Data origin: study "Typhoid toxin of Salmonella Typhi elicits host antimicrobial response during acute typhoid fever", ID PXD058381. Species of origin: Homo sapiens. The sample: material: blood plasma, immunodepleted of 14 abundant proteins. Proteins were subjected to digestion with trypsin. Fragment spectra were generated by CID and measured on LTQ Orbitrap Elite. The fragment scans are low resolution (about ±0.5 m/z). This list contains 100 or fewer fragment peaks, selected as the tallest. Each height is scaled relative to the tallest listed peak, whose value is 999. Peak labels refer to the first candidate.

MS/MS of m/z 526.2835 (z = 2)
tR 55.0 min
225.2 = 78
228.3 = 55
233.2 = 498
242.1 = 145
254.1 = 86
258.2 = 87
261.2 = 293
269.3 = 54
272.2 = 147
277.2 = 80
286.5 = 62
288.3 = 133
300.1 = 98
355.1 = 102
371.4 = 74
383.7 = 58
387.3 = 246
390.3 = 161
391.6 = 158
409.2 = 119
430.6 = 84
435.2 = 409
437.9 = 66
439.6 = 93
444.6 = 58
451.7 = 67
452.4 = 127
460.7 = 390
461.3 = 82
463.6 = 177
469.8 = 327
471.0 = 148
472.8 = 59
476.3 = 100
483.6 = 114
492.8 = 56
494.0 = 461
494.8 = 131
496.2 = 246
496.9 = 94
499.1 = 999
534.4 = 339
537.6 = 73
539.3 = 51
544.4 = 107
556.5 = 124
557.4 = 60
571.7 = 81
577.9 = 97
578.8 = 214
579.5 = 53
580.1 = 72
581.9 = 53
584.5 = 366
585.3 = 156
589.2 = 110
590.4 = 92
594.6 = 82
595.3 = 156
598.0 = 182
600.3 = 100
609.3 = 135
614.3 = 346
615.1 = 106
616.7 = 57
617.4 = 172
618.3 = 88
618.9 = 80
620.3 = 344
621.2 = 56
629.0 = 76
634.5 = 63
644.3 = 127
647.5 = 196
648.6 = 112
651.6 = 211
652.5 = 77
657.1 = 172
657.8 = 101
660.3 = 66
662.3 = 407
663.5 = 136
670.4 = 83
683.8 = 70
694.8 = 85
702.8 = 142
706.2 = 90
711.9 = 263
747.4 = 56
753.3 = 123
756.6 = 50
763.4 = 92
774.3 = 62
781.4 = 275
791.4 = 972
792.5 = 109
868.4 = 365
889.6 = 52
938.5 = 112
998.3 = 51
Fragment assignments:
791.4	y6+
233.2	a2+
435.2	y3+
662.3	y5+
460.7	b7++ or y7-H2O++
534.4	y4+
469.8	y7++
261.2	b2+
617.4	b5+
390.3	b3+
288.3	y2+
938.5	y7+
792.5	y6+ iso1
600.3	b5-NH3+
618.3	b5+ iso1
747.4	b6-NH3+
Interpretation: LFEQVM(+15.99)RI, 0.99
Modifications: oxidation on M6
Molecular formula: C47H78N12O13S
Cleavages seen: 6 of 7
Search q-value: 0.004
Source protein: Myeloperoxidase (MPO, P05164)
Location: 572-579
Peptide ends: one end was not made by the enzyme
Order not fixed by the main ion series: R7-I8